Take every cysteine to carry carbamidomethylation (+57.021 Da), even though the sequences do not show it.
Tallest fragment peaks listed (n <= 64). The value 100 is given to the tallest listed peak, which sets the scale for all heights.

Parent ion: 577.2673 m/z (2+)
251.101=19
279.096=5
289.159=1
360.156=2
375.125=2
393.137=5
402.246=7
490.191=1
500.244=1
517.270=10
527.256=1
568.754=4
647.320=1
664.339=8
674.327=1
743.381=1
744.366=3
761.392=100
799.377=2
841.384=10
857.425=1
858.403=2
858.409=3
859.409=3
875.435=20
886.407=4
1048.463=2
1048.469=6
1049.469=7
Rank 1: DYNPFDLNR (prob. 99%)
Modified residues: none
Formula: C51H72N14O17
Theoretical neutral mass: 1152.5200 Da
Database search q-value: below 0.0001
Protein match: Beta-barrel assembly machine subunit BamA (SAMN05444388_101222, A0A1M5G2H4)
Residues: 856-864
Neutral mass: 1152.520 Da
Order taken from the database: D1-Y2, N8-R9
Annotation: 289.159 y2+; 402.246 y3+; 517.270 y4+; 664.339 y5+; 761.392 y6+; 875.435 y7+; 279.096 b2+; 393.137 b3+; 490.191 b4+; 500.244 y4-NH3+; 743.381 y6-H2O+; 744.366 y6-NH3+; 857.425 y7-H2O+; 858.409 y7-NH3+; 375.125 b3-H2O+; 251.101 a2+; 568.754 parent-NH3++; 360.156 internal PFD; 859.409 y7-NH3+ 13C

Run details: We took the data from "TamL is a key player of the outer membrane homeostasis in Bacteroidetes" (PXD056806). The sample is from Flavobacterium johnsoniae. Recorded for this sample: medium: CYE medium. Proteins were cut into peptides with trypsin. Acquired on timsTOF Pro.